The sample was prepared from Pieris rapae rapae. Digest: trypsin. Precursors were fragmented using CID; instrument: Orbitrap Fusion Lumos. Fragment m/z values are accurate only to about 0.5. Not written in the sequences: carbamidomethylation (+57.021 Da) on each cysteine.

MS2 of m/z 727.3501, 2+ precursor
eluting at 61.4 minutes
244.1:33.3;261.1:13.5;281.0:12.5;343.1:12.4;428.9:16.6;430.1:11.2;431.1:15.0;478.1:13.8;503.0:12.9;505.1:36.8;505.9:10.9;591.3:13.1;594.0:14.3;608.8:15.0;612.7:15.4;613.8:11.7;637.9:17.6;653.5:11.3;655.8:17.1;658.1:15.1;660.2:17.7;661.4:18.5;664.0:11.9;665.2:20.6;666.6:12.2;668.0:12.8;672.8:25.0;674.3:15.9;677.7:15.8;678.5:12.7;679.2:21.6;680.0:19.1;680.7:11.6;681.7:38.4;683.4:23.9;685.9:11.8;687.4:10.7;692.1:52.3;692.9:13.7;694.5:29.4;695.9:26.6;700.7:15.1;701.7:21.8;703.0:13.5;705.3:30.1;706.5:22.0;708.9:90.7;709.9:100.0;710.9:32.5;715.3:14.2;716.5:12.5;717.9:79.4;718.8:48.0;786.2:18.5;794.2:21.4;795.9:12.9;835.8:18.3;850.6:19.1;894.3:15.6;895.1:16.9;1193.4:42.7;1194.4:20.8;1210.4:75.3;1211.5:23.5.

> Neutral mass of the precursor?
The value is 1452.686 Da, the product of (m/z − 1.00728) and 2.

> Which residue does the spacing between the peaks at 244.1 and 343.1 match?
A gap of 99.0 fits valine (V), residue mass 99.1.

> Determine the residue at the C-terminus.
Lysine, symbol K.

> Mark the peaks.
y2 +PK 244.1, y3 +V 343.1, y6 +NSN 658.1, y7 +Q 786.2, y10 +EDY 1193.4, b2 +IF 261.1, b4 +ED 505.1, b5 +Y 668.0, b10 1210.4, prec-18^2 717.9, y10+i 1194.4, b10+i 1211.5

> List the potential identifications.
- IFEDYQNSNVPK, probability 95%

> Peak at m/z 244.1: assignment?
At m/z 244.1 the ion is y2, which denotes the last 2 residues (PK), charge 1+.

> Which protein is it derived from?
Uncharacterized protein (PIBRA_LOCUS6294, A0A9P0TBR5, Pieris brassicae), residues 44 to 55; the same sequence is also encoded elsewhere (other genes: 1).